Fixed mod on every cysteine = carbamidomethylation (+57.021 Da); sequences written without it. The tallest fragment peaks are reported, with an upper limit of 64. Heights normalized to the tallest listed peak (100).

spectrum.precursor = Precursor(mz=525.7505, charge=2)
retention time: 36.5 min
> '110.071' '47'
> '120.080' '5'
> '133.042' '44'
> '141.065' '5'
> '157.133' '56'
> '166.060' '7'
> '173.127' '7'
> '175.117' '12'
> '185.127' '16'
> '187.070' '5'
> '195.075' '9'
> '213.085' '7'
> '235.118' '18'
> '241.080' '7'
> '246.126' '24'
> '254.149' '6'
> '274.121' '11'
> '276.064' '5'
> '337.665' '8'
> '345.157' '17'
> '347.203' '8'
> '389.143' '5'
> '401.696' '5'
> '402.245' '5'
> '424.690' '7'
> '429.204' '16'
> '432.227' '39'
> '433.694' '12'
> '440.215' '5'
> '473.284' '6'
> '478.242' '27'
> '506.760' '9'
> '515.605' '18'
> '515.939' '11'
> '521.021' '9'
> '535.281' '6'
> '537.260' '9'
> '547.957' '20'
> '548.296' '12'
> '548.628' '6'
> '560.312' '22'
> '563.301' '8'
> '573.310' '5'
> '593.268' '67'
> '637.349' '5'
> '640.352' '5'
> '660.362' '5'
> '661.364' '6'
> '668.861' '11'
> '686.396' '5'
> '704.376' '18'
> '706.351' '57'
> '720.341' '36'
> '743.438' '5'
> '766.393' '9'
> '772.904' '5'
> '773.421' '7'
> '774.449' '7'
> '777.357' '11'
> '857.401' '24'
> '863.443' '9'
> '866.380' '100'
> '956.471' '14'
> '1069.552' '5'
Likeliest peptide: ALCLDMTAR
Match probability: 90%
Lower-ranked matches: n/a
PTMs: only the fixed ones
Formula: C42H75N13O14S2
Backbone bonds with an ion: 6 of 8
Protein match: Oxaloacetate tautomerase FAHD1, mitochondrial (FAHD1, Q6P587)
Location: 95-103
Specificity: one end was not made by the enzyme
Residues whose order the peaks leave open: A1-L2, T7-A8
Fragment assignments:
> '110.071' '47' <n/a>
> '120.080' '5' <n/a>
> '133.042' '44' <immonium C(cam)>
> '141.065' '5' <n/a>
> '157.133' '56' <a2>
> '166.060' '7' <n/a>
> '173.127' '7' <n/a>
> '175.117' '12' <y1>
> '185.127' '16' <b2>
> '187.070' '5' <n/a>
> '195.075' '9' <n/a>
> '213.085' '7' <n/a>
> '235.118' '18' <n/a>
> '241.080' '7' <n/a>
> '246.126' '24' <n/a>
> '254.149' '6' <n/a>
> '274.121' '11' <n/a>
> '276.064' '5' <n/a>
> '337.665' '8' <n/a>
> '345.157' '17' <b3>
> '347.203' '8' <y3>
> '389.143' '5' <int. CLD>
> '401.696' '5' <n/a>
> '402.245' '5' <n/a>
> '424.690' '7' <y7-H2O^2>
> '429.204' '16' <n/a>
> '432.227' '39' <n/a>
> '433.694' '12' <y7^2>
> '440.215' '5' <n/a>
> '473.284' '6' <n/a>
> '478.242' '27' <y4>
> '506.760' '9' <n/a>
> '515.605' '18' <n/a>
> '515.939' '11' <n/a>
> '521.021' '9' <n/a>
> '535.281' '6' <n/a>
> '537.260' '9' <n/a>
> '547.957' '20' <n/a>
> '548.296' '12' <n/a>
> '548.628' '6' <n/a>
> '560.312' '22' <n/a>
> '563.301' '8' <n/a>
> '573.310' '5' <n/a>
> '593.268' '67' <y5>
> '637.349' '5' <n/a>
> '640.352' '5' <n/a>
> '660.362' '5' <n/a>
> '661.364' '6' <n/a>
> '668.861' '11' <n/a>
> '686.396' '5' <n/a>
> '704.376' '18' <n/a>
> '706.351' '57' <y6>
> '720.341' '36' <n/a>
> '743.438' '5' <n/a>
> '766.393' '9' <n/a>
> '772.904' '5' <n/a>
> '773.421' '7' <n/a>
> '774.449' '7' <n/a>
> '777.357' '11' <n/a>
> '857.401' '24' <n/a>
> '863.443' '9' <n/a>
> '866.380' '100' <y7>
> '956.471' '14' <n/a>
> '1069.552' '5' <n/a>

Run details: The sample under study is from Homo sapiens. Recorded for this sample: material: colon biopsy tissue; clinical group: severe ulcerative colitis; treatment: none (no infliximab history). Proteins were subjected to digestion with trypsin. Fragmentation: HCD; instrument: Orbitrap Exploris 480.